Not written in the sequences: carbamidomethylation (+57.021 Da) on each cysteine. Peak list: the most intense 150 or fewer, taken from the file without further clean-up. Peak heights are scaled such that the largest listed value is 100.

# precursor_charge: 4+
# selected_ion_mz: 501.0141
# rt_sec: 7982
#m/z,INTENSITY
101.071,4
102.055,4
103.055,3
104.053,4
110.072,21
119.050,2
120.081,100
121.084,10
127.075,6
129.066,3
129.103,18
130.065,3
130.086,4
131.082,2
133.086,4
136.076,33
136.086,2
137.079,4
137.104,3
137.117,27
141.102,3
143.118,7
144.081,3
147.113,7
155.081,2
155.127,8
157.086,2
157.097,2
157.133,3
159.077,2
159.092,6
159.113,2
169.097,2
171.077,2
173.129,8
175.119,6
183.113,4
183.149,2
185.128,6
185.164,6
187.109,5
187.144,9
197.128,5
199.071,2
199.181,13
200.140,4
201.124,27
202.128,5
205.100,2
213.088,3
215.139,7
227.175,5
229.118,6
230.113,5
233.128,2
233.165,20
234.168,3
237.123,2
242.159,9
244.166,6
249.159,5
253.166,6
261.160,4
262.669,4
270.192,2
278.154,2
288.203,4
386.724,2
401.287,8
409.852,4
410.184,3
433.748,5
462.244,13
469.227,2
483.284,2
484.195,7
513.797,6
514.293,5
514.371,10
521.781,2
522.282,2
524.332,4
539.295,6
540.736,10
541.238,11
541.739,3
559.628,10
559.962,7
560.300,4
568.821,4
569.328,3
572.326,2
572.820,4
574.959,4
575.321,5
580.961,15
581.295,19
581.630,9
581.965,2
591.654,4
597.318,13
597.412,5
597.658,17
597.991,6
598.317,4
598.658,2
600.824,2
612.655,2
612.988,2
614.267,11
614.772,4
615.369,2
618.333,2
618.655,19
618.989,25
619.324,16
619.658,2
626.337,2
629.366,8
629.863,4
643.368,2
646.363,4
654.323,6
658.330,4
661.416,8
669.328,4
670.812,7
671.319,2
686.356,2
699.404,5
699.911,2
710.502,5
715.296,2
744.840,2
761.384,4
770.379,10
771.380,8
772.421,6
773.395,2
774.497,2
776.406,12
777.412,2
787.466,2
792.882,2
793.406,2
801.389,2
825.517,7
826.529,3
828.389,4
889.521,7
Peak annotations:
| m/z | ion |
|---|---|
| 104.053 | M immonium |
| 110.072 | H immonium |
| 120.081 | F immonium |
| 121.084 | F immonium+i |
| 233.165 | a2 |
| 234.168 | a2+i |
| 261.160 | b2 |
| 270.192 | y2-18 |
| 288.203 | y2 |
| 401.287 | y3 |
| 409.852 | b11(3+) |
| 410.184 | b11(3+)+i |
| 513.797 | y8(2+) |
| 514.371 | y4 |
| 568.821 | y10-64(2+) |
| 580.961 | y15(3+) |
| 581.295 | y15(3+)+i |
| 581.630 | y15(3+)+2i |
| 581.965 | y15(3+)+3i |
| 597.412 | y5-64 |
| 600.824 | y10(2+) |
| 614.267 | b11(2+) |
| 614.772 | b11(2+)+i |
| 618.655 | y16(3+) |
| 618.989 | y16(3+)+i |
| 619.324 | y16(3+)+2i |
| 619.658 | y16(3+)+3i |
| 626.337 | y11-64(2+) |
| 658.330 | y11(2+) |
| 661.416 | y5 |
| 669.328 | b6-17 |
| 670.812 | b12(2+) |
| 671.319 | b12(2+)+i |
| 686.356 | b6 |
| 773.395 | a7 |
| 774.497 | y6 |
| 792.882 | y14(2+) |
| 801.389 | b7 |
| 825.517 | y7-64 |
| 889.521 | y7 |
Peptide call: FLRPGDDSSHDLM[+15.9949]LLRL
Posterior probability: 99%
Modified residues: oxidation on M13
Formula: C87H141N25O27S
Intensity explained: 39%
From protein: Prostate-specific antigen (KLK3, P07288)

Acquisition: The sample is from Homo sapiens. Recorded for this sample: material: prostate tissue, FFPE radical prostatectomy; extract: whole cell protein extract, FASP digest; method: super-SILAC spike-in, SAX fractionation, Q Exactive. Fragmentation technique: HCD.